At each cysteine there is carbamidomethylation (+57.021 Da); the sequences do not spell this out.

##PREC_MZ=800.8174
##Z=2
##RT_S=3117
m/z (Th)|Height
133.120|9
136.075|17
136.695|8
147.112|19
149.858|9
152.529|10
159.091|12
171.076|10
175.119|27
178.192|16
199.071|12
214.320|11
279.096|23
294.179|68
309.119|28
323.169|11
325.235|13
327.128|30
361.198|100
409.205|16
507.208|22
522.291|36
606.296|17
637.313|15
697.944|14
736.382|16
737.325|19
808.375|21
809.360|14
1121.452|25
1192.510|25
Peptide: ESQADDM(+15.99)ANFDWR
Reliability: 90%
Matched intensity: 37%
Bond coverage: 4 of 12
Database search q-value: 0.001
Protein match: Retinal-specific phospholipid-transporting ATPase ABCA4 (ABCA4, P78363)
Protein positions: 488-500
Organism: Homo sapiens
Observed mass: 1599.620 Da
Order not fixed by the main ion series: E1-M7, N9-D11
Labelled peaks: 159.091 imm. W | 175.119 y(1) | 199.071 b(2)-H2O | 327.128 b(3)-H2O | 361.198 y(2) | 737.325 y(5) | 808.375 y(6) | 1192.510 y(10)-CH4SO

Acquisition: Sample: Homo sapiens. The enzyme used for digestion was trypsin. Spectra were acquired on Orbitrap Fusion Lumos.